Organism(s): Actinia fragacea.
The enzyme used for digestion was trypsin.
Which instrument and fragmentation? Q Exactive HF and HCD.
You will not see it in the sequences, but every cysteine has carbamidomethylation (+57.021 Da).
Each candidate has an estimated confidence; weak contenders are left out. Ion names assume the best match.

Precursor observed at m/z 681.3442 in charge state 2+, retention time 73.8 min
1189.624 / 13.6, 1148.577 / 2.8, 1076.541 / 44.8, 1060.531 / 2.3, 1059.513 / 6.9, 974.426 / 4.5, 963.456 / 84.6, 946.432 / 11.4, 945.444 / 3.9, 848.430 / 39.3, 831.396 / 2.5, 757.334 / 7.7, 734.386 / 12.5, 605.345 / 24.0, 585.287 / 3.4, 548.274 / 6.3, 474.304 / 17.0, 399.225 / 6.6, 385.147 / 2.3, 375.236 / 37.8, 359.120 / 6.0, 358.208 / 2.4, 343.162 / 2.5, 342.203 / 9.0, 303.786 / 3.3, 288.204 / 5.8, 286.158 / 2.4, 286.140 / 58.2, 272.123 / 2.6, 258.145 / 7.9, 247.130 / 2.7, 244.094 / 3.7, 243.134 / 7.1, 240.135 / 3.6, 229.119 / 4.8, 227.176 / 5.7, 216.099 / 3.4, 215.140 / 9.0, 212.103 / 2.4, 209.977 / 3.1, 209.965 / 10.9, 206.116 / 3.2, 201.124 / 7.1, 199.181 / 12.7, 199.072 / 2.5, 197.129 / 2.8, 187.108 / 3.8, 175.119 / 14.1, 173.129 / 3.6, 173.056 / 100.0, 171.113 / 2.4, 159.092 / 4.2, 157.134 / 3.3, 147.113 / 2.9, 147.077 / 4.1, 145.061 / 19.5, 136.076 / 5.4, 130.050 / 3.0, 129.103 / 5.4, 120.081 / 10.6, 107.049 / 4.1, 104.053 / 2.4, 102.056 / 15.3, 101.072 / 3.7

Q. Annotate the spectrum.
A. {"y1": 175.119, "y2": 288.204, "y3": 375.236, "y4": 474.304, "y5": 605.345, "y6": 734.386, "y7": 848.430, "y8": 963.456, "y9": 1076.541, "y10": 1189.624, "b1": 173.056, "b2": 286.140, "b3": 399.225, "b6": 757.334, "y3-NH3": 358.208, "y7-NH3": 831.396, "y8-H2O": 945.444, "y8-NH3": 946.432, "y9-NH3": 1059.513, "a1": 145.061, "a2": 258.145, "internal-SL-CO": 173.129, "internal-VS": 187.108, "internal-LL-CO": 199.181, "internal-SL": 201.124, "internal-NE-CO": 216.099, "internal-LL": 227.176, "internal-LD": 229.119, "internal-NE": 244.094, "internal-LLD": 342.203, "internal-LDN": 343.162, "internal-DNE": 359.120, "E immonium": 102.056, "M immonium": 104.053}

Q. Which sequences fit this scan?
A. [Carbamyl]-ELLDNEMVSLR (prob. 0.90)